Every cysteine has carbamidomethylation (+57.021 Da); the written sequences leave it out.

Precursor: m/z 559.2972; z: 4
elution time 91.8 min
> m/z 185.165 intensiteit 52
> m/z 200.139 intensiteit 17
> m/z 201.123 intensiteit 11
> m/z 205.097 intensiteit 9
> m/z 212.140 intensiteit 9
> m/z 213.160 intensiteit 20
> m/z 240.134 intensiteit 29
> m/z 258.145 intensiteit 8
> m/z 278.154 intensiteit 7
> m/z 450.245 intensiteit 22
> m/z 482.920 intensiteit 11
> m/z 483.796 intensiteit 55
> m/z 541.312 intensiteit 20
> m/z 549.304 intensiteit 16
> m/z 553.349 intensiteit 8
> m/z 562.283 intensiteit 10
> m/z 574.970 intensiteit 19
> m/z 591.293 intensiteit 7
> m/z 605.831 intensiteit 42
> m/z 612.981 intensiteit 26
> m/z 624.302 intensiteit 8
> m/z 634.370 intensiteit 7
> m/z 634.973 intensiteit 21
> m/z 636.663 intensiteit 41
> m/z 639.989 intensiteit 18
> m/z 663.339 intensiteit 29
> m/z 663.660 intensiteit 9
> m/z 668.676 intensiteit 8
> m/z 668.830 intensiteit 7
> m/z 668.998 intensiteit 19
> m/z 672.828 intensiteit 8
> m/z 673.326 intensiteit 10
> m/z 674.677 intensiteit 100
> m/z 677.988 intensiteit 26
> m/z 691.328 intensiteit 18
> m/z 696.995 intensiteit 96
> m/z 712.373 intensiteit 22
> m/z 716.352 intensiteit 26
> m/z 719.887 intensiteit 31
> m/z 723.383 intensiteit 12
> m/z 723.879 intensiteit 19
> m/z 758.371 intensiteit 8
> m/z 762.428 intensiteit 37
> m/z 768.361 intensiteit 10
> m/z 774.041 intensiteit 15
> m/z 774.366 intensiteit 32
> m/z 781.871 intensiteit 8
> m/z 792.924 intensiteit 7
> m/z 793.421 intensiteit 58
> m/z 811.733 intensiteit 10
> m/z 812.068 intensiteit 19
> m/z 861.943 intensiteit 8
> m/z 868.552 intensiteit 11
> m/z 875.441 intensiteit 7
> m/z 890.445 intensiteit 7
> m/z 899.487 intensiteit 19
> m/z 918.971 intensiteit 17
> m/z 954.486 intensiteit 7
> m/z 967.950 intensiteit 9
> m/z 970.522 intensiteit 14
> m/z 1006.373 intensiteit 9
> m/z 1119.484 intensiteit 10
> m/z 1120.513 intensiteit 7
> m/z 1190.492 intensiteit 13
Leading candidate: VLNAGGHFIDEN(+0.98)GSRLPAIPR 99%
Mods: deamidation on N12
Chemical formula: C98H156N30O30
Theoretical neutral mass: 2233.1604 Da
Precursor mass error: -0.3 ppm
Bond coverage: 12 of 20
From protein: UDP-N-acetylhexosamine pyrophosphorylase (UAP1, Q16222)
Residues: 433-453
Taxon: Homo sapiens
Measured neutral mass: 2233.160 Da
Annotation: y19+++ = 674.677; y14++ = 793.421; y9++ = 483.796; a2+ = 185.165; y11++ = 605.831; y18+++ = 636.663; y13++ = 719.887; y12++ = 663.339; y17+++ = 612.981; y20+++ = 712.373; b2+ = 213.160; y10++ = 541.312; y15+++ = 574.970; y17++ = 918.971; y15++ = 861.943; y5+ = 553.349; y18++ = 954.486

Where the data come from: The analysed material came from Homo sapiens. Conditions of this sample: run type: fraction series; material: cell lysate tryptic digest; method: 2D SCX-RP UHPLC-MS/MS, long gradients; fraction: SCX 100 mM salt step. Method used for fragmentation: HCD.